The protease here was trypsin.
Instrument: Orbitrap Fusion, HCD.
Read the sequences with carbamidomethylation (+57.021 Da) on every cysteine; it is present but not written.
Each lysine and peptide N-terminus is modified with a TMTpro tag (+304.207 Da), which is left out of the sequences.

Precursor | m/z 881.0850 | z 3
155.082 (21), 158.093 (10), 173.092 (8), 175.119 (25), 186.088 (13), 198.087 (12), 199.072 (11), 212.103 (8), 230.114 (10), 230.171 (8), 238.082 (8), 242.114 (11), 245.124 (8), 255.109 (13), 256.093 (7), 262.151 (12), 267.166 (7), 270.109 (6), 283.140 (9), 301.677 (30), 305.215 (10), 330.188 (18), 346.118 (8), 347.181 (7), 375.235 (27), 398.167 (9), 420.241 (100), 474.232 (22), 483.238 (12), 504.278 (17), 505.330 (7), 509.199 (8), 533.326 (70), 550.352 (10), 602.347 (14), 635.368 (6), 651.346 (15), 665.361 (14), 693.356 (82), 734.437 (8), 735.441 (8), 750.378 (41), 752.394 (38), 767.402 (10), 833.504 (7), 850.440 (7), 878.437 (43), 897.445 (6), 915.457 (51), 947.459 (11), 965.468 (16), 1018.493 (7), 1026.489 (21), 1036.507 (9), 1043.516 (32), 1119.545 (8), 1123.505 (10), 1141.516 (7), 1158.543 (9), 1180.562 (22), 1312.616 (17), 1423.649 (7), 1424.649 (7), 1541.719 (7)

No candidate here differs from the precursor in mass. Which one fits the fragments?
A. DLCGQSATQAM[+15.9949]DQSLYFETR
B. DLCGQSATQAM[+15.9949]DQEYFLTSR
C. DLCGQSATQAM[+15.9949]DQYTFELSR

Choose C, DLCGQSATQAM[+15.9949]DQYTFELSR.

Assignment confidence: highly likely
Identified fragments:
175.12,y1
262.15,y2
375.24,y3
504.28,y4
651.35,y5
752.39,y6
915.46,y7
1043.52,y8
1158.54,y9
420.24,b1
533.33,b2
693.36,b3
750.38,b4
878.44,b5
965.47,b6
1036.51,b7
158.09,y1-NH3
245.12,y2-NH3
897.45,y7-H2O
1026.49,y8-NH3
1141.52,y9-NH3
1312.62,y11-CH4SO
1541.72,y13-CH4SO
947.46,b6-H2O
1018.49,b7-H2O
1119.55,b8-H2O
505.33,a2
665.36,a3
850.44,a5
155.08,internal-AT-H2O
173.09,internal-AT
186.09,internal-GQ
212.10,internal-TQ-H2O
230.11,internal-TQ
346.12,internal-CGQ
305.22,cleaved tag